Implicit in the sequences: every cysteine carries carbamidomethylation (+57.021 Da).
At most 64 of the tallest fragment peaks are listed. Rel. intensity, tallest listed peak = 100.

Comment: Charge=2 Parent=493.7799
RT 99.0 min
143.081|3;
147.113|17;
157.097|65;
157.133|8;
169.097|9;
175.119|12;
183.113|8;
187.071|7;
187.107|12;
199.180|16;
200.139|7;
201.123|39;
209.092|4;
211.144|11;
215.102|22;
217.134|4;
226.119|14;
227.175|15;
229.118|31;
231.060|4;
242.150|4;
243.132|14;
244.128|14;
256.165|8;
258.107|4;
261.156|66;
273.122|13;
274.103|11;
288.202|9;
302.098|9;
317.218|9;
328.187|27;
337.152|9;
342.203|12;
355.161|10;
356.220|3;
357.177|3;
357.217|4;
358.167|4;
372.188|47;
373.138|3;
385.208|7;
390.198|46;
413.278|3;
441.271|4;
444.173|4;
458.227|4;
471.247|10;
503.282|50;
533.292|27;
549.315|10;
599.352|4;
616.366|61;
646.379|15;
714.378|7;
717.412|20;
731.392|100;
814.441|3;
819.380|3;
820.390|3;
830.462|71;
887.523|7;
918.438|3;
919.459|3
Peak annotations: [(731.392, "y6"), (830.462, "y7"), (261.156, "y2"), (157.097, "b2"), (616.366, "y5"), (503.282, "y4"), (372.188, "y3-H2O"), (390.198, "y3"), (201.123, "int. DL-CO"), (229.118, "int. DL"), (328.187, "int. VDL"), (215.102, "int. VD"), (147.113, "y1"), (199.180, "int. LL-CO"), (227.175, "int. LL"), (243.132, "int. LE"), (244.128, "y2-NH3"), (342.203, "int. DLL"), (187.107, "int. VD-CO"), (471.247, "int. DLLE"), (256.165, "b3"), (441.271, "int. VDLL"), (357.177, "int. LEN"), (356.220, "int. LLE")]
Shortlist:
- GVVDLLENK: 99%
Modifications: none
Formula: C43H75N11O15
Share of listed intensity explained: 71%
Cleavages seen: 7 of 8
Protein match: Elongation factor G 1 (fusA1, Q6MJ13)
Species: Bdellovibrio bacteriovorus
Precursor neutral mass: 985.545 Da

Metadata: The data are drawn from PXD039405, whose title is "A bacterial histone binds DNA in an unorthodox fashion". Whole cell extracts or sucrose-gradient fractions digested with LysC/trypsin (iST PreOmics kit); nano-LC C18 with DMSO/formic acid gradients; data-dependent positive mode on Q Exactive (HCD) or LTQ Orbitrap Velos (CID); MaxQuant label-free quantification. Sample details: organism: Bdellovibrio bacteriovorus; material: cells; extract: whole cell extract; method: Q Exactive, HCD, 120 min gradient. The protein sample was treated with trypsin for digestion. Fragmentation | HCD.